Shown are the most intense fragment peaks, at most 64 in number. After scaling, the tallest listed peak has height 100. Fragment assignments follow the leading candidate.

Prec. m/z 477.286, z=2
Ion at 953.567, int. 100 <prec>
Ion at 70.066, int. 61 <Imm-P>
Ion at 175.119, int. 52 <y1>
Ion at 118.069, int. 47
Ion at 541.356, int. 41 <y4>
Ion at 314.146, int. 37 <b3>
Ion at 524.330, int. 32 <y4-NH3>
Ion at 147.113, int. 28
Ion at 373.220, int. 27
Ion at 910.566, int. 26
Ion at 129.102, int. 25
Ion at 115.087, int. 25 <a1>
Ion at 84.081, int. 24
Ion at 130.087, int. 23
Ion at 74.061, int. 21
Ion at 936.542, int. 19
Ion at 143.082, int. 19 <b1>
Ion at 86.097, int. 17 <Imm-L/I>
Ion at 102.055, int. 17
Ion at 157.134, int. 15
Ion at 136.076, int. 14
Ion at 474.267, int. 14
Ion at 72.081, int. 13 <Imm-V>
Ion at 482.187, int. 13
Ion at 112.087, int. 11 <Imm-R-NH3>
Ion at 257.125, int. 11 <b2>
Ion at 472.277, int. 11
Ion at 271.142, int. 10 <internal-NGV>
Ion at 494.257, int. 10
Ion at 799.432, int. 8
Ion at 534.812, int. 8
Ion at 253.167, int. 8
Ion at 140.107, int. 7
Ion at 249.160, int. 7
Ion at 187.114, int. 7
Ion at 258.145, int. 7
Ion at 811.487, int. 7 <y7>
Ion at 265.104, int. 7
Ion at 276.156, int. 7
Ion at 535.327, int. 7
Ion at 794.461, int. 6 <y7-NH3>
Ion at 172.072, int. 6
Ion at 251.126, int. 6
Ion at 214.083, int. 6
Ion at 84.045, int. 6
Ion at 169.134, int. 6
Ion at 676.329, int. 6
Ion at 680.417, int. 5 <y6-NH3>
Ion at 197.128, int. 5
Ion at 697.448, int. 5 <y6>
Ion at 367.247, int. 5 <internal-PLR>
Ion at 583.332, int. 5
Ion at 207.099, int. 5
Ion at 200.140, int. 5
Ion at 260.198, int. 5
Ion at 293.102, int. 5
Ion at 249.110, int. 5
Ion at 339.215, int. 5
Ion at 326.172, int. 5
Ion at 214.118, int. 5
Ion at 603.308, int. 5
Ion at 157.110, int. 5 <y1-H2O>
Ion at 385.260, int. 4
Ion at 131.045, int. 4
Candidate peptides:
* [Carbamyl]-VNGVPLRR 90%
Mods: carbamylation on the N-terminus
Calculated monoisotopic mass: 952.5566 Da
Explained intensity: 48%
Order not fixed by the main ion series: P5-R7

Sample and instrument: The sample analysed here came from Saccharomyces cerevisiae. Sample details: material: cell lysate; extract: GFP-Trap immunoprecipitate. The protease used was trypsin. Instrument of acquisition: Q Exactive HF. The peak lists were processed by MaxQuant, which moves fragments of known charge to their 1+ m/z.